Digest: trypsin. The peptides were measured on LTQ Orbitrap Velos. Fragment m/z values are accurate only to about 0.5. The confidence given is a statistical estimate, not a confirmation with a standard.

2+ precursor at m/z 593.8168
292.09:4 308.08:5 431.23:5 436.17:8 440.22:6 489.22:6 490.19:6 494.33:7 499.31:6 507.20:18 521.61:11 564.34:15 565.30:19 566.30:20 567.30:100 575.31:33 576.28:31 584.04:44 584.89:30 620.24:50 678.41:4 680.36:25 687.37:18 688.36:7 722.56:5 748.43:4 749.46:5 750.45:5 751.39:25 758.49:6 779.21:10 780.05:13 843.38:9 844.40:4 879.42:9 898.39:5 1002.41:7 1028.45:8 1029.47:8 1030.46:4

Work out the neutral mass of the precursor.
Multiplying (m/z − 1.00728) by 2 gives a neutral mass of 1185.619 Da.

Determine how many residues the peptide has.
It contains 10 residues.

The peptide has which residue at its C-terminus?
Arginine (R)

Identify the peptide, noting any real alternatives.
#1 SGYQALPWVR[Label:13C(6)15N(4)]	almost certain

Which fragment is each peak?
567.30 (y4) | 620.24 (b6) | 680.36 (y5) | 751.39 (y6) | 507.20 (b5) | 521.61 (y8^2) | 879.42 (y7) | 436.17 (b4) | 1002.41 (b9) | 490.19 (b5-NH3) | 489.22 (b5-H2O) | 440.22 (y7^2) | 308.08 (b3)

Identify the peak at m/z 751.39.
m/z 751.39 is identified as y6, representing the last 6 residues (ALPWVR), charge 1+.

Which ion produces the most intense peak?
The signal at m/z 567.30 corresponds to y4, namely the last 4 residues (PWVR), charge 1+.